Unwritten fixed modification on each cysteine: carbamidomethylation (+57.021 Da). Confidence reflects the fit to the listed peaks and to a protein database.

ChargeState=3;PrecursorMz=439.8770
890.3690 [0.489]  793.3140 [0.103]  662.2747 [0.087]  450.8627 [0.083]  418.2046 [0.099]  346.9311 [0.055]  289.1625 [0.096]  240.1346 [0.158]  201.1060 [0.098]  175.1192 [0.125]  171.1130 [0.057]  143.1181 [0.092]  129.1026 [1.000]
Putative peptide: VAEKPMEN(+0.98)ENR, probability 95%
Modifications: deamidation on N8; Formula: C53H88N16O21S; Precursor mass error: +4.6 ppm; Bonds covered: 7 of 10; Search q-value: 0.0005; Species: Equus caballus; Neutral mass: 1316.609 Da
Fragment annotation: 175.1192 y1, 289.1625 y2, 418.2046 y3, 662.2747 y5, 793.3140 y6, 890.3690 y7, 171.1130 b2, 143.1181 a2

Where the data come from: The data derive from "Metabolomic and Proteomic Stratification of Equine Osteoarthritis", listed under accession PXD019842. This sample is of Equus caballus origin. Experimental condition: material: synovial fluid; extract: native (no depletion). The peptides come from proteins digested with trypsin. Run on Q Exactive.